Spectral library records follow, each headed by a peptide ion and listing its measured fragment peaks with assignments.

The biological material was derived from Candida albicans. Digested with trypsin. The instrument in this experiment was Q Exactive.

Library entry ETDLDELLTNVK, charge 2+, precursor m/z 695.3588
102.055 19 = a1 / 110.072 29 / 120.081 73 / 129.103 83 = y1-H2O / 130.086 17 = y1-NH3 /
136.076 22 / 140.071 18 / 143.118 48 / 147.113 28 = y1 / 175.119 15 /
185.093 20 / 195.076 32 / 199.180 14 = int. LL-CO / 201.124 26 = int. DL-CO / 213.087 15 = b2-H2O /
216.098 18 = int. TN / 227.176 14 = int. LL / 228.135 16 / 229.119 20 = int. DL / 240.135 15 /
245.077 15 = int. DE / 306.182 26 / 310.104 16 / 328.114 26 = b3-H2O / 346.124 18 = b3 /
358.163 16 = int. LDE / 360.224 26 = y3 / 441.197 22 = b4-H2O / 461.272 62 = y4 / 574.359 47 = y5 /
687.443 29 = y6 / 697.479 14 / 715.389 27 / 737.391 16 / 816.488 37 = y7 /
901.490 16 / 929.520 25 / 931.509 100 = y8 / 1058.576 19 / 1159.610 28 = y10
Certainty: 0.99